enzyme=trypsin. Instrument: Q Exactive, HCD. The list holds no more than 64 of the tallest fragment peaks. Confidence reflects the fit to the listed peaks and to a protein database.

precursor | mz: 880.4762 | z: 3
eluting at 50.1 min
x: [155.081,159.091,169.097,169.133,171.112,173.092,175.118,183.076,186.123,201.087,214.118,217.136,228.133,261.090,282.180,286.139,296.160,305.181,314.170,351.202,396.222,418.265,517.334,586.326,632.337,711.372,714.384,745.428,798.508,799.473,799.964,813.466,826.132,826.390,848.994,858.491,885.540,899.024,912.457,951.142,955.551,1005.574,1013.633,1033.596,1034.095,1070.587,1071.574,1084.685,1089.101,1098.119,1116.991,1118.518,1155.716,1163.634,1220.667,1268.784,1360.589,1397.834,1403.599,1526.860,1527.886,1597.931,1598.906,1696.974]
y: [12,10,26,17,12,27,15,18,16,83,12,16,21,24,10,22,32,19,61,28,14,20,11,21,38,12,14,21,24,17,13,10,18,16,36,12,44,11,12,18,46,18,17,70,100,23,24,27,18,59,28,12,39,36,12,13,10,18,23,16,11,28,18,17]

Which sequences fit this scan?
EALMEGVNVVAEEIAAKSPLAVIGTK
Chance of being right: 0.90

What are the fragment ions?
m/z 171.112: int. VA
m/z 173.092: a2
m/z 183.076: b2-H2O
m/z 186.123: int. VN-CO
m/z 201.087: b2
m/z 214.118: int. VN
m/z 261.090: int. ME
m/z 282.180: int. PLA
m/z 286.139: int. EGV
m/z 296.160: b3-H2O
m/z 305.181: y3
m/z 314.170: b3
m/z 418.265: y4
m/z 517.334: y5
m/z 798.508: y8
m/z 848.994: y17²⁺
m/z 885.540: y9
m/z 912.457: b18-H2O²⁺
m/z 955.551: y19²⁺
m/z 1013.633: y10
m/z 1033.596: y21²⁺
m/z 1034.095: y21²⁺ isotope
m/z 1089.101: y22-H2O²⁺
m/z 1098.119: y22²⁺
m/z 1155.716: y12
m/z 1163.634: y23²⁺
m/z 1268.784: y13
m/z 1397.834: y14
m/z 1526.860: y15
m/z 1597.931: y16
m/z 1696.974: y17

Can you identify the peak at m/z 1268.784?
m/z 1268.784 is assigned as y13, that is, the last 13 residues (IAAKSPLAVIGTK), charge 1+.